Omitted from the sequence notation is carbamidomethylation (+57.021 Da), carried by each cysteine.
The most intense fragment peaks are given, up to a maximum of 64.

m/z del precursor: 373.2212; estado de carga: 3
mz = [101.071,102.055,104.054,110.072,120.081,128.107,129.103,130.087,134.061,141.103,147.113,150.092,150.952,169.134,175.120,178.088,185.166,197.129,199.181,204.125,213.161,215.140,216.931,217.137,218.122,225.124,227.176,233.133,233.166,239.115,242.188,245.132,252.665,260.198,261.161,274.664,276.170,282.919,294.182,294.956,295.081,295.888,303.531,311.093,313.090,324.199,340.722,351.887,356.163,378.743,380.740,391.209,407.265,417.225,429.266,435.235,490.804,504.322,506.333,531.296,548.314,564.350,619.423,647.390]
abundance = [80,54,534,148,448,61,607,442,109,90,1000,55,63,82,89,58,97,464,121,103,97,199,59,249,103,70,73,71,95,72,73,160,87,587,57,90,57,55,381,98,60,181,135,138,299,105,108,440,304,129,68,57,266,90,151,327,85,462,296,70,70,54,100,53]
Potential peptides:
1. M(ox)LTHIVLFK, probability 99%
Precursor mass error: +4.7 ppm
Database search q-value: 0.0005
Protein match: Dabb family protein (KB449_17525, A0ABT6TLU5)
Order not fixed by the main ion series: M1-L2
Fragment annotation: 147.11: y1; 294.18: y2; 407.27: y3; 506.33: y4; 619.42: y5; 378.74: y6^2; 429.27: y7^2; 129.10: y1-18; 130.09: y1-17; 276.17: y2-18; 197.13: b2-64; 435.24: b4-64; 647.39: b6-64; 233.13: a2; 351.89: p-64^3; 104.05: immonium M; 110.07: immonium H; 120.08: immonium F

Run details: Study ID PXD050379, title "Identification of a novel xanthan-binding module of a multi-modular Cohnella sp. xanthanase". Sample: Cohnella sp. Experimental condition: strain: 56 VKM B-36720; genome: JAZDQE000000000; material: culture supernatant (secretome); extract: in-gel tryptic digest. The sample was digested using trypsin. Instrument = Q Exactive HF; fragmentation = HCD.